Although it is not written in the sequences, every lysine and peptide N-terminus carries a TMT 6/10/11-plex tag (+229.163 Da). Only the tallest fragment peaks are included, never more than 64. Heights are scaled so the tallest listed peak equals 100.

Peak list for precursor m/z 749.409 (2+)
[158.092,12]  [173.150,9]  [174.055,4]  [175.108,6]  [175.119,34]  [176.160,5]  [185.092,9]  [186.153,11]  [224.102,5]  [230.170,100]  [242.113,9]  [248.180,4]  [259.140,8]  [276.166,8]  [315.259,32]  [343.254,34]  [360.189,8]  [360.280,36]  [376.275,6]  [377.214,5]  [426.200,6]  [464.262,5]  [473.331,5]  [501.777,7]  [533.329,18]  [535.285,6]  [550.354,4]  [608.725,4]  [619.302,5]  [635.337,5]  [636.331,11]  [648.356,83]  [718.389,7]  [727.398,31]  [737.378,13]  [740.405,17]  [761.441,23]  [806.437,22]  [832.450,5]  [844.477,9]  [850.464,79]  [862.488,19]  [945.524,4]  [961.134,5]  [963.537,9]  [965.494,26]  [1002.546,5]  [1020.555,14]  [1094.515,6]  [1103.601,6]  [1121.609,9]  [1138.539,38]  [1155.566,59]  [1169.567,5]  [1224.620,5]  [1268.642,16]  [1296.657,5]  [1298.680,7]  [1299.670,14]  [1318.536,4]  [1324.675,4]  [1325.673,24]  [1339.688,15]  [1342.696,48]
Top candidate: LW[Trp->Kynurenin]DLTTGTTTR
ID confidence: 90%
Modifications: oxidation to kynurenine on W2
Molecular formula: C62[13C]4H109N16[15N]O22
Calculated mass: 1496.8038 Da
Share of listed intensity explained: 66%
Bonds covered: 10 of 10
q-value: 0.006
Precursor neutral mass: 1496.803 Da
Order not fixed by the main ion series: none
Annotated peaks:
[158.092,12][y1-NH3+]  [173.150,9][?]  [174.055,4][?]  [175.108,6][?]  [175.119,34][y1+]  [176.160,5][?]  [185.092,9][?]  [186.153,11][?]  [224.102,5][?]  [230.170,100][cleaved tag]  [242.113,9][?]  [248.180,4][?]  [259.140,8][y2-NH3+]  [276.166,8][y2+]  [315.259,32][a1+]  [343.254,34][b1+]  [360.189,8][y3-NH3+]  [360.280,36][?]  [376.275,6][?]  [377.214,5][y3+]  [426.200,6][?]  [464.262,5][?]  [473.331,5][?]  [501.777,7][?]  [533.329,18][b2+]  [535.285,6][y5+]  [550.354,4][?]  [608.725,4][?]  [619.302,5][y6-NH3+]  [635.337,5][?]  [636.331,11][y6+]  [648.356,83][b3+]  [718.389,7][?]  [727.398,31][?]  [737.378,13][y7+]  [740.405,17][precursor-H2O++]  [761.441,23][b4+]  [806.437,22][?]  [832.450,5][y8-H2O+]  [844.477,9][b5-H2O+]  [850.464,79][y8+]  [862.488,19][b5+]  [945.524,4][b6-H2O+]  [961.134,5][?]  [963.537,9][b6+]  [965.494,26][y9+]  [1002.546,5][b7-H2O+]  [1020.555,14][b7+]  [1094.515,6][?]  [1103.601,6][b8-H2O+]  [1121.609,9][b8+]  [1138.539,38][y10-NH3+]  [1155.566,59][y10+]  [1169.567,5][?]  [1224.620,5][?]  [1268.642,16][?]  [1296.657,5][?]  [1298.680,7][?]  [1299.670,14][?]  [1318.536,4][?]  [1324.675,4][?]  [1325.673,24][?]  [1339.688,15][?]  [1342.696,48][?]

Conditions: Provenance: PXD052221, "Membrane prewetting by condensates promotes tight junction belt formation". The biological material was derived from Canis lupus familiaris. Sample conditions: strain: MDCK-II. For digestion, trypsin was used. The data come from Orbitrap Fusion Lumos.